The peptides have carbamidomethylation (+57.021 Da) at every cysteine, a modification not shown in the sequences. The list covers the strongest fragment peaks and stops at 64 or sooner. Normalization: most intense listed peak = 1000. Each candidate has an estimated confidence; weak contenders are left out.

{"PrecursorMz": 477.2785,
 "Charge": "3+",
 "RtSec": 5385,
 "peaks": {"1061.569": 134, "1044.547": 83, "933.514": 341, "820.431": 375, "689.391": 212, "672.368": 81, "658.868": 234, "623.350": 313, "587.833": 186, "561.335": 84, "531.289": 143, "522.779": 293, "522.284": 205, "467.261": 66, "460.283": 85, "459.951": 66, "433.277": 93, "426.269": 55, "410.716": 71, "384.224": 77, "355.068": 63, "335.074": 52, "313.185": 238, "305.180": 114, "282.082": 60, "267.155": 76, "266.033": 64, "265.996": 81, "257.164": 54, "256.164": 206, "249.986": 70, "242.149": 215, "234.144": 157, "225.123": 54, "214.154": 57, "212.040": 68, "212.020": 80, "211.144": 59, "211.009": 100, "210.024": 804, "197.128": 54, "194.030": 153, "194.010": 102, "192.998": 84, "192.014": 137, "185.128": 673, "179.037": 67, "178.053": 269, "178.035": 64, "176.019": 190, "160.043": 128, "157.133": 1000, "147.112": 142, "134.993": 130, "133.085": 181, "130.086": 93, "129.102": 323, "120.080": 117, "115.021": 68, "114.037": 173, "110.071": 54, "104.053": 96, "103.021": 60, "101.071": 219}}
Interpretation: LAALQLMQQKASK, 0.99
Share of listed intensity explained: 63%
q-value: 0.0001
From protein: Clustered mitochondria protein homolog (Cluh, Q5SW19)
Residues: 623-635
Organism: Mus musculus
Peaks accounted for:
| m/z | ion |
|---|---|
| 147.112 | y1 |
| 234.144 | y2 |
| 305.180 | y3 |
| 433.277 | y4 |
| 561.335 | y5 |
| 689.391 | y6 |
| 820.431 | y7 |
| 410.716 | y7++ |
| 933.514 | y8 |
| 467.261 | y8++ |
| 1061.569 | y9 |
| 531.289 | y9++ |
| 587.833 | y10++ |
| 623.350 | y11++ |
| 658.868 | y12++ |
| 185.128 | b2 |
| 256.164 | b3 |
| 129.102 | y1-H2O |
| 130.086 | y1-NH3 |
| 672.368 | y6-NH3 |
| 1044.547 | y9-NH3 |
| 522.284 | y9-H2O++ |
| 522.779 | y9-NH3++ |
| 157.133 | a2 |
| 214.154 | internal LQ-CO |
| 242.149 | internal LQ |
| 313.185 | internal ALQ |
| 384.224 | internal AALQ |
| 426.269 | internal ALQL |
| 101.071 | Imm-Q |
| 104.053 | Imm-M |

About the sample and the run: The study covers Homo sapiens and Mus musculus. Digested with trypsin. Source instrument: Q Exactive.